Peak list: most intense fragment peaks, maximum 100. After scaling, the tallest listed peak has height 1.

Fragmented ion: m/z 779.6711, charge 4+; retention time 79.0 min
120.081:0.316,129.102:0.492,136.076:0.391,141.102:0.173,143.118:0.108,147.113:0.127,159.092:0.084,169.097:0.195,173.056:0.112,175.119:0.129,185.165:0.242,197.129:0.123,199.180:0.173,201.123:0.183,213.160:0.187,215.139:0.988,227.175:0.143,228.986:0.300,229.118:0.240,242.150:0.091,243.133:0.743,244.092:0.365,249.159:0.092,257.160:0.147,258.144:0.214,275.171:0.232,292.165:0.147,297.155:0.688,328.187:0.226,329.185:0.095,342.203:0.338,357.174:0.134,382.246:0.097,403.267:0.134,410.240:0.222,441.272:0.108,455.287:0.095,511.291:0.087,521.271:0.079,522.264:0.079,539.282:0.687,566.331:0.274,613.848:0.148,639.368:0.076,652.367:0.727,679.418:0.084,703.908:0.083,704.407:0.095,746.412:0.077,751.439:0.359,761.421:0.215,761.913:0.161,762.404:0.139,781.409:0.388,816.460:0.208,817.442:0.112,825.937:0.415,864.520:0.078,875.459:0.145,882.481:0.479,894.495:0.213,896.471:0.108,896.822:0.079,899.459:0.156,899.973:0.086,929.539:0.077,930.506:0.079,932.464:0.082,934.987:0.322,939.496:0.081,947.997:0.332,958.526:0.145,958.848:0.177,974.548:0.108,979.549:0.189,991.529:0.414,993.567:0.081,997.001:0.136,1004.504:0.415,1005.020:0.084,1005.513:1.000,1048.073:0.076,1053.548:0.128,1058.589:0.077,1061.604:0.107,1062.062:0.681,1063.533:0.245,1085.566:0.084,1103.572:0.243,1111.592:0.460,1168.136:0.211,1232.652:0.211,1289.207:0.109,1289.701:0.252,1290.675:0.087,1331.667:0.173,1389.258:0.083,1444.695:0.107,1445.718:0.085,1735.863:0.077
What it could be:
- IEPAQLEIVLDMLEDELRDITIYKQK - 0.99
Calculated mass: 3114.6523 Da; Matched intensity: 68%; Backbone bonds with an ion: 17 of 25; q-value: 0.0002; Observed mass: 3114.655 Da; Order not fixed by the main ion series: I1-E2, P3-Q5, E16-T21
What each peak is:
- 147.113: y(1)
- 275.171: y(2)
- 403.267: y(3)
- 566.331: y(4)
- 679.418: y(5)
- 703.908: y(11)^2
- 761.421: y(12)^2
- 825.937: y(13)^2
- 882.481: y(14)^2
- 947.997: y(15)^2
- 1005.513: y(16)^2
- 1062.062: y(17)^2
- 1111.592: y(18)^2
- 1168.136: y(19)^2
- 1232.652: y(20)^2
- 1289.207: y(21)^2
- 958.526: y(24)^3
- 243.133: b(2)
- 539.282: b(5)
- 652.367: b(6)
- 781.409: b(7)
- 894.495: b(8)
- 993.567: b(9)
- 129.102: y(1)-H2O
- 257.160: y(2)-H2O
- 258.144: y(2)-NH3
- 991.529: y(8)-NH3
- 939.496: y(15)-NH3^2
- 997.001: y(16)-NH3^2
- 1053.548: y(17)-NH3^2
- 521.271: b(5)-H2O
- 522.264: b(5)-NH3
- 1103.572: b(19)-NH3^2
- 215.139: a(2)
- 511.291: a(5)
- 141.102: int. PA-CO
- 169.097: int. PA
- 185.165: int. IV-CO
- 201.123: int. LD-CO
- 213.160: int. IV
- 229.118: int. LD
- 242.150: int. QL
- 292.165: int. YK
- 297.155: int. PAQ
- 328.187: int. VLD
- 342.203: int. EIV
- 410.240: int. PAQL
- 441.272: int. IVLD
- 455.287: int. LEIV
- 136.076: immonium Y
- 704.407: y(11)^2 M+1
- 1289.701: y(21)^2 M+1

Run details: Sample details: organism: Metallosphaera javensis; material: whole cells; treatment: none (host monoculture). Digestion enzyme: trypsin. MS instrument: Orbitrap Exploris 480 | fragmentation: HCD.